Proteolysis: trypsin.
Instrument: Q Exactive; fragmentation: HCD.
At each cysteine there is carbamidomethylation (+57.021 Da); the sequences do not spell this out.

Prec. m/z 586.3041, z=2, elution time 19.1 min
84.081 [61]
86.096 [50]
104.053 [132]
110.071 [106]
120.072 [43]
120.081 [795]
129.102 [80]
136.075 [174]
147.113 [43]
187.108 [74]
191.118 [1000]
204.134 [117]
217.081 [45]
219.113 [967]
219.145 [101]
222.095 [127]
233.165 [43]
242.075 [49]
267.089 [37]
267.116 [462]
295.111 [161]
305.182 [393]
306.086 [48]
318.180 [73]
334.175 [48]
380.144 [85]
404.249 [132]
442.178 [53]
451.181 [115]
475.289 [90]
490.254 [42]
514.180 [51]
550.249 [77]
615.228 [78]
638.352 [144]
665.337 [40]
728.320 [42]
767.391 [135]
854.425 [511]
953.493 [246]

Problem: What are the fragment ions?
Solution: a2 at 191.12, b2 at 219.11, imm F at 120.08, y8 at 854.43, y3 at 305.18, y9 at 953.49, imm Y at 136.08, y6 at 638.35, y7 at 767.39, y4 at 404.25, y2 at 204.13, int. SEYA at 451.18, y5 at 475.29, int. SEY at 380.14, y1-H2O at 129.10, y2-NH3 at 187.11, b3 at 318.18, imm K-NH3 at 84.08, int. FVS at 334.18, int. SE at 217.08, y1 at 147.11

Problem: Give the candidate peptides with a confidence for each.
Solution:
1) AFVSEYAVTGK, almost certain

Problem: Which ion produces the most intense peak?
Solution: That's a2 at m/z 191.118, in other words the first 2 residues (AF), charge 1+, minus CO.

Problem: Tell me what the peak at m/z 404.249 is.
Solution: At m/z 404.249: y4, corresponding to the last 4 residues (VTGK), charge 1+.